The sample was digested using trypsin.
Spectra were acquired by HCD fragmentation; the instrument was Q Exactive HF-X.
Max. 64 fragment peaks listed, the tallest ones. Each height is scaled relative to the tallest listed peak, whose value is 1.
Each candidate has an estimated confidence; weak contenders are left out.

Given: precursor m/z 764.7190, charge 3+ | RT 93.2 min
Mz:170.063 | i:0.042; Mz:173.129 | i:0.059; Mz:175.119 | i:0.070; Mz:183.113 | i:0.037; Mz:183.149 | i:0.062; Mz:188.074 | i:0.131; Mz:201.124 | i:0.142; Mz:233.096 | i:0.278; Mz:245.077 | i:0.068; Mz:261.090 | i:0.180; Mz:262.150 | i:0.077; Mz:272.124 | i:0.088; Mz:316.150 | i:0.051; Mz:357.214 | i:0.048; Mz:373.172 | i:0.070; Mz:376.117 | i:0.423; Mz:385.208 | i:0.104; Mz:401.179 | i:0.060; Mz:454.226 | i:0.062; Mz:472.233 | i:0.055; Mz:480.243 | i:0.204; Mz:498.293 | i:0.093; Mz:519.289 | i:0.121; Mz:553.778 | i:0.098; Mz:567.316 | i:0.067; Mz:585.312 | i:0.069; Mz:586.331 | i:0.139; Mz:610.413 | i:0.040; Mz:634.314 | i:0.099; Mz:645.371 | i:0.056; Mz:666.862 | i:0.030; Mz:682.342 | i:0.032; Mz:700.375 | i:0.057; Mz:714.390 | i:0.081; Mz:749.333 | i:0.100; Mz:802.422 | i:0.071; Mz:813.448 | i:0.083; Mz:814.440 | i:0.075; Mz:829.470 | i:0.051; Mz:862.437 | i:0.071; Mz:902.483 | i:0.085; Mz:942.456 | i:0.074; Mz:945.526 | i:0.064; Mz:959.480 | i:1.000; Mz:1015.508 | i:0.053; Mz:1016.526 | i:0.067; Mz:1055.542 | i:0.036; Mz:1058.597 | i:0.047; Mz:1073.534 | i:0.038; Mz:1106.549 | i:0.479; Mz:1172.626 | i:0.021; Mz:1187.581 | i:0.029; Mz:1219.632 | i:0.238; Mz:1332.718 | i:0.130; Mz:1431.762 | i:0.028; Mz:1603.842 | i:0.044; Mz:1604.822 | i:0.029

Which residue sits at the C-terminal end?
That is arginine (R).

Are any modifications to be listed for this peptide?
Nope.

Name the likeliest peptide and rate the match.
MEDLSLGDVLLFPIDDKESR [0.99]

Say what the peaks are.
mz,ion
173.13,int. LS-CO
175.12,y1
183.11,int. LS-H2O
201.12,int. LS
233.10,a2
245.08,int. ED
261.09,b2
262.15,y2
272.12,int. GDV
316.15,int. DLS
373.17,int. DKE
376.12,b3
385.21,int. LGDV
480.24,y8++
519.29,y4
553.78,y9++
634.31,y5
666.86,y11++
802.42,y14++
862.44,y7
902.48,y16++
942.46,y8-NH3
959.48,y8
1016.53,y18++
1106.55,y9
1219.63,y10
1332.72,y11
1603.84,y14

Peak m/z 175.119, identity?
That's y1 at m/z 175.119, in other words the last residue (R), charge 1+.

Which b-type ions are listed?
b2 and b3.

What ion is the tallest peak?
What appears at m/z 959.480 is y8, namely the last 8 residues (PIDDKESR), charge 1+.